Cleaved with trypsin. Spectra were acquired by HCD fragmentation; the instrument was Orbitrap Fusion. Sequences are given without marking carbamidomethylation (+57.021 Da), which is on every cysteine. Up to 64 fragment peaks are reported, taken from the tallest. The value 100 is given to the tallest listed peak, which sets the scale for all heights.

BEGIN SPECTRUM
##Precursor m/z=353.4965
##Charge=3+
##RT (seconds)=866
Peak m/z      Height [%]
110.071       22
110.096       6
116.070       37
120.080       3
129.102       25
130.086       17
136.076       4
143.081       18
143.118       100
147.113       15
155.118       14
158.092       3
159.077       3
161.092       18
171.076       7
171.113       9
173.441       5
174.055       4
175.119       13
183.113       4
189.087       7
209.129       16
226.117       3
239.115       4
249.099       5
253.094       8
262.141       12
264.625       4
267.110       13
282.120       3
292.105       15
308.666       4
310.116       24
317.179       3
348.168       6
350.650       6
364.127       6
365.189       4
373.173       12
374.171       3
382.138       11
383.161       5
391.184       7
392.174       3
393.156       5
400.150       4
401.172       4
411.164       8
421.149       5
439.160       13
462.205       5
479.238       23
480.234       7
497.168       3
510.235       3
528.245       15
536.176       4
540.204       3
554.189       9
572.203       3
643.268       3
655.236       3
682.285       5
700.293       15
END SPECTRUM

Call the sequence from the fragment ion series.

The neutral mass calculated from the precursor m/z 353.4965 and charge 3+ is 1057.468 Da.

The y-ion series, read from the C-terminus, with a start of 19.018 (water plus a proton):
y1 147.113: +128.095 = K
y2 262.141: +115.028 = D
y3 391.184: +129.043 = E
y4 528.245: +137.061 = H
y5 643.268: +115.023 = a gap consistent with D
y6 700.293: +57.025 = G
Last y ion to whole peptide (MH+): 358.18 = a stretch of undetermined residues

The steps fix [gap 358.18]G[gap 115.023]HEDK, where a mass stands for residues that they leave open.

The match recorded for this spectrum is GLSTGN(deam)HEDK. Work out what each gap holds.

358.18: GLST, 358.185 by calculation
115.023: N(deam), 115.027 by calculation
The whole peptide comes to 1057.468 Da, against 1057.468 measured.

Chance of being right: 99%
Interpreted peaks:
  110.071 imm(H)
  129.102 y1-H2O+
  130.086 y1-NH3+
  143.118 a2+
  147.113 y1+
  171.113 b2+
  262.141 y2+
  264.625 y4++
  310.116 int(GN(deam)H)
  350.650 y6++
  364.127 int(N(deam)HE-H2O)
  373.173 y3-H2O+
  382.138 int(N(deam)HE)
  391.184 y3+
  392.174 y7-H2O++
  401.172 y7++
  411.164 int(TGN(deam)H)
  439.160 int(GN(deam)HE)
  497.168 int(N(deam)HED)
  510.235 y4-H2O+
  528.245 y4+
  643.268 y5+
  682.285 y6-H2O+
  700.293 y6+